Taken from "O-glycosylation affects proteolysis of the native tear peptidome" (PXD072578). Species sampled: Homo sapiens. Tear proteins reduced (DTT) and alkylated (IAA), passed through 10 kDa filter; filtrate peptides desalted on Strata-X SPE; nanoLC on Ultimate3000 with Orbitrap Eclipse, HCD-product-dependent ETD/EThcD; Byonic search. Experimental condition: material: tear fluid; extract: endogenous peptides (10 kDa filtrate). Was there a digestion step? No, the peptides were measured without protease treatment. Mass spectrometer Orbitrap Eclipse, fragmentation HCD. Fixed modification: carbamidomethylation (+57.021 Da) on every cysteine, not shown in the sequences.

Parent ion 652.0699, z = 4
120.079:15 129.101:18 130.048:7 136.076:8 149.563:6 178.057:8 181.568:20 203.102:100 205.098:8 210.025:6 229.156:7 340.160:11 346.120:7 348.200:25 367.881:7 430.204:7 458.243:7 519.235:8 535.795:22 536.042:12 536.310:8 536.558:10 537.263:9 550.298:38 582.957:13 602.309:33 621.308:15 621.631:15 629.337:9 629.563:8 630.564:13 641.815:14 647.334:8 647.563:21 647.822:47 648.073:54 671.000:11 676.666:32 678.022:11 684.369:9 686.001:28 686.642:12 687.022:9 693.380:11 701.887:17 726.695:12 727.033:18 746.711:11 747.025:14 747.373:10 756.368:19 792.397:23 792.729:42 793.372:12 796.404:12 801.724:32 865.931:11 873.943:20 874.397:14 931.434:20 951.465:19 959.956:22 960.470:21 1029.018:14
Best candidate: RKRRFPFIGEDDNDDGHPLHPS [0.90]
Modifications: none; Monoisotopic mass: 2604.2582 Da; Precursor mass error: -2.9 ppm; Share of listed intensity explained: 45%; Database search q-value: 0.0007; Protein's organism: Homo sapiens
Identified fragments: {"y2+": 203.102, "y3+": 340.160, "y5+": 550.298, "y8++": 430.204, "b11++": 701.887, "b14++": 873.943, "b14+++": 582.957, "b15++": 931.434, "b15+++": 621.308, "b16++": 959.956, "b17+++": 686.001, "b20+++": 801.724, "b11-NH3++": 693.380, "p-H2O++++": 647.563, "p-NH3++++": 647.822, "int. HPL": 348.200, "immonium F": 120.079, "p-NH3++++ isotope": 648.073}